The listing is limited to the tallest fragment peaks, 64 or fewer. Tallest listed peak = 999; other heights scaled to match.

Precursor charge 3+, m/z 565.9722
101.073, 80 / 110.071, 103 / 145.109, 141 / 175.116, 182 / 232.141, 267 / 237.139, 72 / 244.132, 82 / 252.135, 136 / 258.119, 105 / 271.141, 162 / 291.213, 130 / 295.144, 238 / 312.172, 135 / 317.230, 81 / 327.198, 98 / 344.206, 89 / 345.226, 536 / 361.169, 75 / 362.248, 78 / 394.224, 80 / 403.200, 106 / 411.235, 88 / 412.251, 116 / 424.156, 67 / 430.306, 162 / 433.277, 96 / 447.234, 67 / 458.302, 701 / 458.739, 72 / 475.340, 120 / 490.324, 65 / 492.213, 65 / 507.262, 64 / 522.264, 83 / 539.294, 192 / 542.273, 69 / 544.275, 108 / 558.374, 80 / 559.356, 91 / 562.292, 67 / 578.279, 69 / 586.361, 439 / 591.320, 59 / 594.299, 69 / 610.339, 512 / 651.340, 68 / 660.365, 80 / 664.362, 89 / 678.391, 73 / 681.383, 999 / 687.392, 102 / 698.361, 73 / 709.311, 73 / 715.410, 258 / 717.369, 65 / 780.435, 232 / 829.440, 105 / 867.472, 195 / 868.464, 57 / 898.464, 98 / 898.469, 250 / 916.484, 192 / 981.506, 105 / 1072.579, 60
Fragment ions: 110.071 Imm-H, 145.109 whole tag, 175.116 y1, 232.141 b1, 295.144 y2-NH3, 312.172 y2, 317.230 a2, 345.226 b2, 394.224 y3-NH3, 411.235 y3, 430.306 a3, 458.302 b3, 522.264 y4-NH3, 539.294 y4, 586.361 b4, 610.339 y5, 664.362 y6-NH3, 681.383 y6, 715.410 b5, 780.435 y7, 829.440 b6, 867.472 y8, 898.469 b7-H2O, 916.484 b7, 981.506 y9
Best match: (+144.10)-SLIQENSVAAQVHR (99%)
Modified residues: an iTRAQ 4-plex tag on the N-terminus; Molecular formula: C69[13C]3H122N23[15N]O23; Theoretical neutral mass: 1694.9186 Da; Matched intensity: 66%; Taxon: Acidithiobacillus ferrooxidans; Precursor neutral mass: 1694.895 Da; Residues the ladder does not order: none

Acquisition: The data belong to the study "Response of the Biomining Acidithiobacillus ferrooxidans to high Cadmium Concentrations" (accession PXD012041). Sample origin: Acidithiobacillus ferrooxidans ATCC 53993. Cells washed, sonicated; proteins precipitated, reduced (TCEP), alkylated (MMTS), trypsin-digested, iTRAQ 4-plex labelled (114 control, 115 adapted 100 mM CdSO4, 116 75 mM CdSO4 shock), pooled; nanoLC C18 250 min gradient, TripleTOF 5600 IDA. The sample: strain: ATCC 53993; material: cells; itraq mix: control (114), adapted to 100 mM CdSO4 (115), 60 min shock in 75 mM CdSO4 (116). Protease used: trypsin. Measured on TripleTOF 5600.